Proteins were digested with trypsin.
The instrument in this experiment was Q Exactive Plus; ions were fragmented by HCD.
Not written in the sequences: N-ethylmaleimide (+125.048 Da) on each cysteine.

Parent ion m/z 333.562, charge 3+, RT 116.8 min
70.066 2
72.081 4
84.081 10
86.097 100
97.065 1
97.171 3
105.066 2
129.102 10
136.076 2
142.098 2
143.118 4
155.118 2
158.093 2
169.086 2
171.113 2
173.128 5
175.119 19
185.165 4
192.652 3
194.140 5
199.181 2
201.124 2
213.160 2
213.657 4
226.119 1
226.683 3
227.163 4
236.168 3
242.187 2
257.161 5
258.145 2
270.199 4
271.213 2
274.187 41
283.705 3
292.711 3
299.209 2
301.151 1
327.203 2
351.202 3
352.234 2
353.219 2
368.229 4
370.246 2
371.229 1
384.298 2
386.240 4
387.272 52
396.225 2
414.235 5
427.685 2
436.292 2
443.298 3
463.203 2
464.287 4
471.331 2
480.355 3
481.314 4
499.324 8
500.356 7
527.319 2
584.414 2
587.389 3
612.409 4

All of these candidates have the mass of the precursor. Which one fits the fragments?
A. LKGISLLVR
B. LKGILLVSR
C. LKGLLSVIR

Answer: A

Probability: 99%
Peak labels:
72.081 imm. V
84.081 imm. K-NH3
86.097 imm. L/I
143.118 GI-CO internal
158.093 y1-NH3
171.113 GI internal
173.128 IS-CO internal
175.119 y1
185.165 LV-CO internal
194.140 y3++
201.124 IS internal
213.160 LV internal
242.187 b2
257.161 y2-NH3
258.145 GIS internal
271.213 a3
274.187 y2
299.209 b3
370.246 y3-NH3
371.229 GISL internal
386.240 KGIS internal
387.272 y3
443.298 y8++
471.331 a5
481.314 b5-H2O
499.324 b5
500.356 y4
584.414 a6
587.389 y5
612.409 b6